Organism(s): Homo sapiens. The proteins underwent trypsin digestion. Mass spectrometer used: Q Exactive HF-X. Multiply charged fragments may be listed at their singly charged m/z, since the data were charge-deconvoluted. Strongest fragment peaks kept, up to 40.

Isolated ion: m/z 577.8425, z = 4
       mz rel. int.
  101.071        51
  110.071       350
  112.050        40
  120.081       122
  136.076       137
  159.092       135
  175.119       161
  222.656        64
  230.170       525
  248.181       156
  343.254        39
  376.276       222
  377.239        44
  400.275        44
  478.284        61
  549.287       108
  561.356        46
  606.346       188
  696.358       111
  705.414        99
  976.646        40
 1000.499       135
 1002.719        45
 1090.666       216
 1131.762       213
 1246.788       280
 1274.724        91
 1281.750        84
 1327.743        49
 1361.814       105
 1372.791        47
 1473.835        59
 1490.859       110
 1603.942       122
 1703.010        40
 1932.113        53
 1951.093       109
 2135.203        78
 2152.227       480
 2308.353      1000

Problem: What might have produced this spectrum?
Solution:
#1 [+229.1629]-FTQVLEDDEK[+229.1629]IRK[+229.1629] (99%)

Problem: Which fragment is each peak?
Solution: 101.07 -> immonium Q; 120.08 -> immonium F; 230.17 -> tag ion; 376.28 -> y1; 377.24 -> b1; 478.28 -> b2; 606.35 -> b3; 705.41 -> b4; 1002.72 -> y4; 1131.76 -> y5; 1246.79 -> y6; 1361.81 -> y7; 1473.84 -> y8-NH3; 1490.86 -> y8; 1603.94 -> y9; 1703.01 -> y10; 1932.11 -> y12; 2308.35 -> p

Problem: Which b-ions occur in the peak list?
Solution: b1, b2, b3 and b4.

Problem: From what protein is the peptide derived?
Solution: Sister chromatid cohesion protein PDS5 homolog B (PDS5B, Q9NTI5), residues 549 to 561.